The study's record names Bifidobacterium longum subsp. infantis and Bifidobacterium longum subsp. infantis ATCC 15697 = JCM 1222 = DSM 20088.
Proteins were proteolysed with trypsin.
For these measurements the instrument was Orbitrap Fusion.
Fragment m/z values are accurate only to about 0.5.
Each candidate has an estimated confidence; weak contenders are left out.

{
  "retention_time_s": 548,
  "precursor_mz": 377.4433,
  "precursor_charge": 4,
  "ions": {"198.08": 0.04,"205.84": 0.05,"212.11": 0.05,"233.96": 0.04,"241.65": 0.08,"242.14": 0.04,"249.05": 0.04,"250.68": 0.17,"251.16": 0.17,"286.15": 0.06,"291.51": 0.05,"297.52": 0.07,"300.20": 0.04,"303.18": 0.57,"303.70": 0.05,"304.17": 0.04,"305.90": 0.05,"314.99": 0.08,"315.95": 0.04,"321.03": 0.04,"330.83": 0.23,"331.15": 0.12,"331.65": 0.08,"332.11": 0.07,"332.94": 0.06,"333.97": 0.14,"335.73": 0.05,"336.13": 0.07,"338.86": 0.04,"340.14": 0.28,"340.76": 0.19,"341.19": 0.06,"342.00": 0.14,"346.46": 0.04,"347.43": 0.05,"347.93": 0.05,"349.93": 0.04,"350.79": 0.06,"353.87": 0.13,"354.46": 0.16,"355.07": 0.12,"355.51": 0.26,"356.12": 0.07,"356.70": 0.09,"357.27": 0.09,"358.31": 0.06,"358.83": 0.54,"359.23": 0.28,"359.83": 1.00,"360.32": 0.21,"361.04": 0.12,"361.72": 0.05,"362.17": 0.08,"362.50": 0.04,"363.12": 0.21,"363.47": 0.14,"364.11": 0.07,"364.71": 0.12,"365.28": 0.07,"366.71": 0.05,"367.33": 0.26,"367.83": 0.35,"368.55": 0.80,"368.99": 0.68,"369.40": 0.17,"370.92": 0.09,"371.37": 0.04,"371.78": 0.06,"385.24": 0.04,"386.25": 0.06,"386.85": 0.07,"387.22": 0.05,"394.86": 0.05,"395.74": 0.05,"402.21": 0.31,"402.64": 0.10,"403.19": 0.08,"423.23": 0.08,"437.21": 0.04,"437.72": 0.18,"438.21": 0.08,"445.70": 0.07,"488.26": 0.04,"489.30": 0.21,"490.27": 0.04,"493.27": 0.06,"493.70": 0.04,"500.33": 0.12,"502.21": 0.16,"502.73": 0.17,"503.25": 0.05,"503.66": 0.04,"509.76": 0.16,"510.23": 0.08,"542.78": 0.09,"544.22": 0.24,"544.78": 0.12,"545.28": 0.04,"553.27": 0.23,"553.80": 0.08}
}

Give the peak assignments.
ion	m/z
y2	303.18
y3	402.21
b3	423.23
y4	489.30
y4+i	490.27
b9²⁺	509.76
y10²⁺	542.78
b10²⁺	553.27

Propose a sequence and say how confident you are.
REHVSHSGQSVQR
Chance of being right: 99%
Could also be: nothing close

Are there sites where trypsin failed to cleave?
Uncut after R1; total 1.